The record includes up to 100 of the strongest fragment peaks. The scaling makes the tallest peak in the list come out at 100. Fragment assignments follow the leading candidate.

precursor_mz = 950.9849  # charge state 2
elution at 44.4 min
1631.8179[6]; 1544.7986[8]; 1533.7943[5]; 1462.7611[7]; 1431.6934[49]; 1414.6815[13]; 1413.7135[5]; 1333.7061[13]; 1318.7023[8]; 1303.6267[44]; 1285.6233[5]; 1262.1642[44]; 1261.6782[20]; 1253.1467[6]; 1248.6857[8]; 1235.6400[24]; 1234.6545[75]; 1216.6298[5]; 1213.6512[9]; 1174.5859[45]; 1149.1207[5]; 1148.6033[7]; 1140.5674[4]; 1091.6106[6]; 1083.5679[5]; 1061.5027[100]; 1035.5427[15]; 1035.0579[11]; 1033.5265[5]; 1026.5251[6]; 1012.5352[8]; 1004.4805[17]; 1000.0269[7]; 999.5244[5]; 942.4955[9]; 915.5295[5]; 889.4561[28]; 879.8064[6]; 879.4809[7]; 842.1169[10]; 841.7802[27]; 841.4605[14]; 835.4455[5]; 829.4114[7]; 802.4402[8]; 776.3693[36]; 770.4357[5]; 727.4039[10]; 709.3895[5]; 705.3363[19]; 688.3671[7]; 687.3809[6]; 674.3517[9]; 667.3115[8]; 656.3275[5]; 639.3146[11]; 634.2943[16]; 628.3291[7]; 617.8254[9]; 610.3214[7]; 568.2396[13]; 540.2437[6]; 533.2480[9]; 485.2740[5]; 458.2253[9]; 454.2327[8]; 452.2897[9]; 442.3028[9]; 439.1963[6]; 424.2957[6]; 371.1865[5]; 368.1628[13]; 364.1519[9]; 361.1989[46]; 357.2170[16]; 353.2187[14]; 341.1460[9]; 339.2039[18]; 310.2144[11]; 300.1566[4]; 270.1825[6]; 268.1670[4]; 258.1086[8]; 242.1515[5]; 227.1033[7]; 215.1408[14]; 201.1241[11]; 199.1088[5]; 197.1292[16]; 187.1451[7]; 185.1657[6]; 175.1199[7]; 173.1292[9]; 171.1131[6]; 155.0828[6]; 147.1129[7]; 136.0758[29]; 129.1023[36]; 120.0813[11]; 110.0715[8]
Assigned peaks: 175.1199 -> y1, 361.1989 -> y2, 533.2480 -> y4, 634.2943 -> y5, 705.3363 -> y6, 776.3693 -> y7, 889.4561 -> y8, 1004.4805 -> y9, 1061.5027 -> y10, 1174.5859 -> y11, 1303.6267 -> y12, 1431.6934 -> y13, 1544.7986 -> y14, 1631.8179 -> y15, 171.1131 -> b2, 270.1825 -> b3, 357.2170 -> b4, 727.4039 -> b7, 1012.5352 -> b10, 1285.6233 -> y12-H2O, 1414.6815 -> y13-NH3, 339.2039 -> b4-H2O, 452.2897 -> b5-H2O, 709.3895 -> b7-H2O, 879.4809 -> b9-H2O, 942.4955 -> precursor-NH3 2+, 173.1292 -> SI-CO internal, 201.1241 -> SI internal, 242.1515 -> IQ internal, 258.1086 -> QE internal, 300.1566 -> ELG internal, 458.2253 -> SIQE internal
Matches:
  LGVSIQELGDIAATGDWR 90%
Mods: none
Chemical formula: C83H133N23O28
Bond coverage: 15 of 17
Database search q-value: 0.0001
Source protein: 2-hydroxyglutaryl-CoA dehydratase (Component A) related protein (MMP0608, Q6LZL6)
Precursor neutral mass: 1899.955 Da
Residues the ladder does not order: L1-G2, G15-D16

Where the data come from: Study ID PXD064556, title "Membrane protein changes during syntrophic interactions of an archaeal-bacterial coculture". Species in the dataset: Nitratidesulfovibrio vulgaris str. Hildenborough and Methanococcus maripaludis S2. The study examines how membrane proteins change when the methanogenic archaeon Methanococcus maripaludis grows in syntrophic coculture with the bacterium Desulfovibrio vulgaris. Monocultures of each partner and cocultures were grown anaerobically in CCMA medium to stationary phase, in 5 biological replicates each, and analysed by label-free proteomics. Conditions of this sample: treatment: monoculture; material: whole cells; medium: CCMA medium, anaerobic, 37 °C; time: stationary phase. For digestion, trypsin was used. Fragmentation by HCD; spectra measured on Orbitrap Exploris 480.